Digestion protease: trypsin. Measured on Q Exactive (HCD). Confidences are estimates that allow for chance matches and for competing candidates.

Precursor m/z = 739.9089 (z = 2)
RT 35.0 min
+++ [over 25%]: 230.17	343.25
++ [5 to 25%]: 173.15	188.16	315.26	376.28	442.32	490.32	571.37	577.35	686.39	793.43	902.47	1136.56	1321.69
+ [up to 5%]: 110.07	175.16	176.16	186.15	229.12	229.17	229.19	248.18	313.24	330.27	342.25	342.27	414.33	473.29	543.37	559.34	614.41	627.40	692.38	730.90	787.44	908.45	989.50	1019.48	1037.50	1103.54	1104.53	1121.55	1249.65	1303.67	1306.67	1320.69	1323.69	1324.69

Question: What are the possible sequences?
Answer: [TMT6plex]-LVEDTDSNK[TMT6plex]
Match confidence: very high
Other contenders: none in contention

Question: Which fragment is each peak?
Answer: 229.12 internal VE | 230.17 tag ion | 315.26 a1 | 343.25 b1 | 376.28 y1 | 414.33 a2 | 442.32 b2 | 473.29 y2-NH3 | 490.32 y2 | 543.37 a3 | 559.34 y3-H2O | 571.37 b3 | 577.35 y3 | 686.39 b4 | 692.38 y4 | 730.90 p-H2O²⁺ | 787.44 b5 | 793.43 y5 | 902.47 b6 | 908.45 y6 | 989.50 b7 | 1019.48 y7-H2O | 1037.50 y7 | 1103.54 b8 | 1136.56 y8

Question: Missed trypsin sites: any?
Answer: No missed cleavages.

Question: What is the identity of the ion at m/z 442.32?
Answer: That peak, m/z 442.32, is b2: the first 2 residues (LV), charge 1+.